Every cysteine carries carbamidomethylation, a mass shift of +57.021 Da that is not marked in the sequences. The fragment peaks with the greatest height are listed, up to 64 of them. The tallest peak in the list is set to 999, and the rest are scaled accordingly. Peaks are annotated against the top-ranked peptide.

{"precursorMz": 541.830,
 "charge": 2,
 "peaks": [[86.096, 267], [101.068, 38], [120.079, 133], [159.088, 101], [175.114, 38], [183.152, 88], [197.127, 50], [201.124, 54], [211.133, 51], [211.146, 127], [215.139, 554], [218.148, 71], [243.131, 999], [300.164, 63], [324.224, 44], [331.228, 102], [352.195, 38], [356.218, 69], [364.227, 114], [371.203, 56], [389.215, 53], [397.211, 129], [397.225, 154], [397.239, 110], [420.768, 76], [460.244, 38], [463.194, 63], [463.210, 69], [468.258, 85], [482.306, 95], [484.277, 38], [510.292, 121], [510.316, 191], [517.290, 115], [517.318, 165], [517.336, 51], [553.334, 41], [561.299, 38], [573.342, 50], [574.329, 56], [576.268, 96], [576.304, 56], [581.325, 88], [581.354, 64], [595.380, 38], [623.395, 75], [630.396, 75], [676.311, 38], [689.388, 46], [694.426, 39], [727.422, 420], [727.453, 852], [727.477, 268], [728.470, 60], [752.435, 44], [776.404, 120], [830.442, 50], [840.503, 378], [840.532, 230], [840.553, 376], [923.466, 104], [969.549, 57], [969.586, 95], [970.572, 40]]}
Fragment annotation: 218.148 (y2 +AK); 331.228 (y3 +L); 517.318 (y4 +W); 630.396 (y5 +L); 727.453 (y6 +P); 364.227 (y6^2); 840.532 (y7 +L); 420.768 (y7^2); 969.586 (y8 +E); 243.131 (b2 +LE); 356.218 (b3 +L); 752.435 (b6 +PLW); 201.124 (y2-17); 215.139 (a2); 324.224 (internal LPL); 397.225 (internal PLW); 86.096 (L/I immonium)
Match: LELPLWLAK (confidence 0.99)
Modified residues: none
Intensity explained: 47%
Bond coverage: 7 of 8
Source protein: DNA replication complex GINS protein PSF3 (GINS3, Q9BRX5)
Residues: 66-74
Protein's organism: Homo sapiens

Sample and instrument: The origin of the sample is Homo sapiens. Recorded for this sample: material: induced pluripotent stem cells; strain: 32R1-P32. Protease for the digest: trypsin. Spectra were acquired on TripleTOF 5600.